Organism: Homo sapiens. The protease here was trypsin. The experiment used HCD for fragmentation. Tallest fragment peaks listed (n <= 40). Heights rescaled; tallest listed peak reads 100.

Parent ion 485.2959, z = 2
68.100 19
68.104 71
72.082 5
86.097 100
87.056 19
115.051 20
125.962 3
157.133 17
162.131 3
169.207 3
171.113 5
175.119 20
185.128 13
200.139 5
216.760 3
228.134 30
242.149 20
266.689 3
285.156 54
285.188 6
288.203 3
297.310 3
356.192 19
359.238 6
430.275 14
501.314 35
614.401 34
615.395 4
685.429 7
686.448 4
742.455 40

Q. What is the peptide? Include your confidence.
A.
1) (carb)-ALGALAAALR: 99%

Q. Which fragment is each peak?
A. 175.119 y1; 288.203 y2; 359.238 y3; 430.275 y4; 501.314 y5; 614.401 y6; 685.429 y7; 742.455 y8; 115.051 b1; 228.134 b2; 285.156 b3; 356.192 b4; 87.056 a1; 200.139 a2; 157.133 int. AL-CO; 171.113 int. LG; 185.128 int. AL; 242.149 int. LGA; 86.097 imm L/I

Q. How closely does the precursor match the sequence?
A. The expected m/z is 485.2956, making the error +0.5 ppm.

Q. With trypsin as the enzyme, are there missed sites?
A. There are none.

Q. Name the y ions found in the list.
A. y1, y2, y3, y4, y5, y6, y7 and y8.